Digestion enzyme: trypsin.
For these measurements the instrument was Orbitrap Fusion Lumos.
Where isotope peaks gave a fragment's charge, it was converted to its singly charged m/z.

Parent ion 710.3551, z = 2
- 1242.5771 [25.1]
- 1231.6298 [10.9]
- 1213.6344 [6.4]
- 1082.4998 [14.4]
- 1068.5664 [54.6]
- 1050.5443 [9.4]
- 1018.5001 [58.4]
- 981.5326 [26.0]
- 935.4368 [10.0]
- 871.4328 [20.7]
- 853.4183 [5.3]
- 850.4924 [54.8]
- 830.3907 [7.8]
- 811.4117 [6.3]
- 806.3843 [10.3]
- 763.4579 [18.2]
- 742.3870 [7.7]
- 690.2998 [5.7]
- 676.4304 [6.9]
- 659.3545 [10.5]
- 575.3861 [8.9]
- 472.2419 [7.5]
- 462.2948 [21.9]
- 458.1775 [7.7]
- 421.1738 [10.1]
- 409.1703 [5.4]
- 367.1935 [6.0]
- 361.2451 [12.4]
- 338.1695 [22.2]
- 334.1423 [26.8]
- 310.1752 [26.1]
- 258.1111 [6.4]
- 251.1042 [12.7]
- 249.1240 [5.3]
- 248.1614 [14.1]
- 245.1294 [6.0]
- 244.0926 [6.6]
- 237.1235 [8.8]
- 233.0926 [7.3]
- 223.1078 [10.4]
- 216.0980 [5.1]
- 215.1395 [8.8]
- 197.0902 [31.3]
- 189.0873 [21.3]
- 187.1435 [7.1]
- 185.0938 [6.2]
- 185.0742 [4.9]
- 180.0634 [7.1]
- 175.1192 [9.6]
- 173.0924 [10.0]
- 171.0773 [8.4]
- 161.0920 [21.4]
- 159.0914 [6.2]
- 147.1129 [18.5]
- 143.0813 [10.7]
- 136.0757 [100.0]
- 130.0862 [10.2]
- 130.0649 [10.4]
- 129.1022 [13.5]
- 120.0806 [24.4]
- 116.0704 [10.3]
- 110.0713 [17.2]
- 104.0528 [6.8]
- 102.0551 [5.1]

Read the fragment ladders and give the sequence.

Precursor at m/z 710.3551 and 2+, hence neutral mass 1418.696 Da.

Series: y; read from: C-terminus; start: water plus a proton (19.018):
y1 147.1129: +128.0951 = K
y2 248.1614: +101.0485 = T
y3 361.2451: +113.0837 = L/I
y4 462.2948: +101.0497 = T
y6 676.4304: +214.1356 = a gap that may be L/I + T (this step gives no order)
y7 763.4579: +87.0275 = S
y8 850.4924: +87.0345 = S
y9 981.5326: +131.0402 = M
y10 1068.5664: +87.0338 = S
y11 1231.6298: +163.0634 = Y
MH+ minus the last y ion: 188.07 = a gap that may be G + M, or S + T (this step gives no order)

Reading, N- to C-terminus: (188.07 Da)YSMSS(214.1356 Da)TLTK (unresolved stretches are given as masses). I and L are not distinguished.

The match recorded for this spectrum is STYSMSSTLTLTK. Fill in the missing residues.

188.07 Da is ST, whose residues add up to 188.080.
214.1356 Da is TL, whose residues add up to 214.132.
Its calculated mass is 1418.696 Da, and the precursor gives 1418.696.

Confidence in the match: 0.99
Fragment annotation:
- y1, 147.11
- y2, 248.16
- y3, 361.25
- y4, 462.29
- y6, 676.43
- y7, 763.46
- y8, 850.49
- y9, 981.53
- y10, 1068.57
- y11, 1231.63
- b2, 189.09
- y1-H2O, 129.10
- y1-NH3, 130.09
- y10-H2O, 1050.54
- b2-H2O, 171.08
- b3-H2O, 334.14
- b4-H2O, 421.17
- a2, 161.09
- int TL-CO, 187.14
- int TL, 215.14
- int YS-CO, 223.11
- int YS-H2O, 233.09
- int YS, 251.10
- M immonium, 104.05
- Y immonium, 136.08